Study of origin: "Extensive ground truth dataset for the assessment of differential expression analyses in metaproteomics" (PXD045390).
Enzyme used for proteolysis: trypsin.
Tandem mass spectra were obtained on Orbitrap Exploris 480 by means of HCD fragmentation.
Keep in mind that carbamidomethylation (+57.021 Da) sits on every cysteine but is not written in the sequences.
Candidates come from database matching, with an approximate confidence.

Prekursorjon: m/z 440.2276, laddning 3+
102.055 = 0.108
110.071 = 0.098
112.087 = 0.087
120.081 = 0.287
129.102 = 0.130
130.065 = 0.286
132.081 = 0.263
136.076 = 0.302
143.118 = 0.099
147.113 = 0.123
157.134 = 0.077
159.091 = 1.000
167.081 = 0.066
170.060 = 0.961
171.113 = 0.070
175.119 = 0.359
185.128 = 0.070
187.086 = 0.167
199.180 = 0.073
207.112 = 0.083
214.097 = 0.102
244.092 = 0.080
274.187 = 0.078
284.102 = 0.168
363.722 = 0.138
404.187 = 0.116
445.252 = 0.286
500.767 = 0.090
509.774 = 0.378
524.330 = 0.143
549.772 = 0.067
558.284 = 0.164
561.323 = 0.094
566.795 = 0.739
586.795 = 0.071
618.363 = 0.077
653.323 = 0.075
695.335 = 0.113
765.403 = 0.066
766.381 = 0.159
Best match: WNEYNAPLRR - 0.99
Elemental formula: C59H87N19O16
Monoisotopic mass: 1317.6578 Da
Precursor error: +2.4 ppm
Share of listed intensity explained: 51%
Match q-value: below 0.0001
Observed mass: 1317.661 Da
Annotation:
y1: 175.119
y6^2: 363.722
y7^2: 445.252
y8^2: 509.774
y9^2: 566.795
y4-NH3: 524.330
y8-H2O^2: 500.767
y9-NH3^2: 558.284
b2-NH3: 284.102
internal NE: 244.092
immonium E: 102.055
immonium R-NH3: 112.087
immonium Y: 136.076
immonium W: 159.091